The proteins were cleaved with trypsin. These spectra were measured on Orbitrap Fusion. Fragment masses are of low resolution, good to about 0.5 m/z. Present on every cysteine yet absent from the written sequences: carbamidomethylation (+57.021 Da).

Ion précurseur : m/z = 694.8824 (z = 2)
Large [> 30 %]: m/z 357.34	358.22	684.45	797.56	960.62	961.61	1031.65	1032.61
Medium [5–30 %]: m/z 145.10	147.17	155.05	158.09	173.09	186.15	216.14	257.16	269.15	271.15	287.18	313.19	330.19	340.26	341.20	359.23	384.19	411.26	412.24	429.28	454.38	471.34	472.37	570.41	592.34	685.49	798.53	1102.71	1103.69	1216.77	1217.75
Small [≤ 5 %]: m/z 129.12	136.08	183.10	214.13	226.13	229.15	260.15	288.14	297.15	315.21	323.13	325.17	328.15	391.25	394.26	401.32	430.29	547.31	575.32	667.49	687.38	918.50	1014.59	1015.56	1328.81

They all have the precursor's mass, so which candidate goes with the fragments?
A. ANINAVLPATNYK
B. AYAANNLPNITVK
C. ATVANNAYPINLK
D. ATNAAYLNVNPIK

The answer is D. The b and y ions that match come to 2 for A, 1 for B, 5 for C and 17 for D.

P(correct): 99%
Ion assignments: {"129.12": "y1-H2O", "136.08": "immonium Y", "145.10": "a2", "147.17": "y1", "155.05": "b2-H2O", "173.09": "b2", "260.15": "y2", "269.15": "b3-H2O", "287.18": "b3", "330.19": "a4", "341.20": "b4-NH3", "357.34": "y3", "358.22": "b4", "359.23": "b4 13C", "401.32": "a5", "411.26": "b5-H2O", "412.24": "b5-NH3", "429.28": "b5", "430.29": "b5 13C", "454.38": "y4-NH3", "471.34": "y4", "472.37": "y4 13C", "570.41": "y5", "575.32": "b6-NH3", "592.34": "b6", "667.49": "y6-NH3", "684.45": "y6", "685.49": "y6 13C", "687.38": "b7-H2O", "797.56": "y7", "798.53": "y7 13C", "918.50": "b9", "960.62": "y8", "961.61": "y8 13C", "1015.56": "b10-NH3", "1031.65": "y9", "1102.71": "y10", "1103.69": "y10 13C", "1216.77": "y11", "1217.75": "y11 13C"}